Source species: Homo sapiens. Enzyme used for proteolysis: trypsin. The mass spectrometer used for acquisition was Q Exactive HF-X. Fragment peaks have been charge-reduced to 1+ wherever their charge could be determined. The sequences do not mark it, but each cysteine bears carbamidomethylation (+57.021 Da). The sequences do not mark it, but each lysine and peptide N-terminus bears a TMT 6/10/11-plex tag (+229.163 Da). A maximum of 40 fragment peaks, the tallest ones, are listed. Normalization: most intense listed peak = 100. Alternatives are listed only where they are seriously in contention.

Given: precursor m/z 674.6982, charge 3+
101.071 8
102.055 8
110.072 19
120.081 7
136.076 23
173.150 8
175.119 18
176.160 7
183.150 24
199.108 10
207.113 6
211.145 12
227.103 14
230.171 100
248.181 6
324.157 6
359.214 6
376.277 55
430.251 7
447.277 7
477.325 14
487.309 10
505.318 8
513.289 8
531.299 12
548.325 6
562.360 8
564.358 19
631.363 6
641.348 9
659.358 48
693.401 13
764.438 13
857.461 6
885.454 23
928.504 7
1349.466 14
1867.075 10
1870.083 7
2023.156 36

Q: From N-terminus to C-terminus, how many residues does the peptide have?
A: Number of residues: 14.

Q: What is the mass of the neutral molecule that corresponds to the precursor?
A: (m/z − 1.00728) × 3 = 2021.073 Da.

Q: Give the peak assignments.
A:
376.277: y1+
477.325: y2+
564.358: y3+
693.401: y4+
764.438: y5+
359.214: b1+
430.251: b2+
531.299: b3+
659.358: b4+
885.454: b6+
513.289: b3-H2O+
641.348: b4-H2O+
631.363: a4+
857.461: a6+
324.157: int PEP
101.071: immonium Q
102.055: immonium E
136.076: immonium Y
230.171: tag ion

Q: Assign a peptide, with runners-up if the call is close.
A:
  EATQPEPIYAESTK (99%)